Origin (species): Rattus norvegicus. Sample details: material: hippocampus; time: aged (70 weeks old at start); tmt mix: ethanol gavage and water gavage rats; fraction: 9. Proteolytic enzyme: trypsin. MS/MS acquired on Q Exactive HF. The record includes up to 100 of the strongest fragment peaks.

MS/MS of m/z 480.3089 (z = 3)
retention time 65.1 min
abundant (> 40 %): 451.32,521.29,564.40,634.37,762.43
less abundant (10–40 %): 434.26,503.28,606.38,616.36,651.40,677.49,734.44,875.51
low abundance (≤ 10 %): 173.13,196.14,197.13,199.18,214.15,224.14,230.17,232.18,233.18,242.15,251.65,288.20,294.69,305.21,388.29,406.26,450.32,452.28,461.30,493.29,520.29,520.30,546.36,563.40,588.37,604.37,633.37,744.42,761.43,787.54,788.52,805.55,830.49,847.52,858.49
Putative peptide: [TMTpro]-ESLQLIK[TMTpro], likely, 70%; else [TMTpro]-ESIQILK[TMTpro], long shot, 15%; else [TMTpro]-ESLQLLK[TMTpro], long shot, 15%
Neutral mass: 1437.905 Da
Assignments, assuming the first: 451.32 y1, 564.40 y2, 677.49 y3, 805.55 y4, 434.26 b1, 521.29 b2, 634.37 b3, 762.43 b4, 875.51 b5, 787.54 y4-H2O, 788.52 y4-NH3, 503.28 b2-H2O, 616.36 b3-H2O, 744.42 b4-H2O, 858.49 b5-NH3, 406.26 a1, 493.29 a2, 606.38 a3, 734.44 a4, 847.52 a5, 214.15 internal LQ-CO, 242.15 internal LQ, 305.21 whole tag